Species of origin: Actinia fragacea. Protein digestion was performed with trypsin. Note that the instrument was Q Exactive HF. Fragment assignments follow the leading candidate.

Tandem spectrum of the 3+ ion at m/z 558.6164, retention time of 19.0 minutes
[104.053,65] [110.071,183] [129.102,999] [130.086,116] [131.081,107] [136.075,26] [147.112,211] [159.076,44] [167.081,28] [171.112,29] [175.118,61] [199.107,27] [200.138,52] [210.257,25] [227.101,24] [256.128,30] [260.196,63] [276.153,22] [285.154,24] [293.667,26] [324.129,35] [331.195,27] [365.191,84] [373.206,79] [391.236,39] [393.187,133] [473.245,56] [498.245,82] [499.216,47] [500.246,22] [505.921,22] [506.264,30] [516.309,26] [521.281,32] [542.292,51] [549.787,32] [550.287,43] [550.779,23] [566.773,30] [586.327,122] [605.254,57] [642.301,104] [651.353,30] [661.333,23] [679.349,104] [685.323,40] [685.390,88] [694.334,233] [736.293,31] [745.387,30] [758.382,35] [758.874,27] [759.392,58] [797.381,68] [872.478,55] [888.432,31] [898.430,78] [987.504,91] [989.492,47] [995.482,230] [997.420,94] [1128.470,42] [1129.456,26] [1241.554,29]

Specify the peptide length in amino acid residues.
15 amino acid residues.

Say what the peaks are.
ion	m/z
y1 +K	147.112
y2 +I	260.196
y3 +M	391.236
y4 +D	506.264
y6 +YQ	797.381
y7 +T	898.430
y8 +P	995.482
y8++	498.245
y9++ +H	566.773
y12++ +PSA	694.334
y13++ +K	758.382
y13+++	505.921
b2 +SA	159.076
b6	542.292
b7 +H	679.349
b12++	642.301
y1-H2O	129.102
y1-NH3	130.086
y12-H2O++	685.323
b7-H2O	661.333
a2	131.081
a7	651.353
internal-PT-CO	171.112
internal-PT	199.107
internal-AK	200.138
internal-PSA	256.128
internal-PSAH	393.187
internal-PTYQD	605.254
internal-PTYQDM	736.293
immonium M	104.053
immonium H	110.071
immonium Y	136.075

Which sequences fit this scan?
SAKPSAHPTYQDMIK (99%)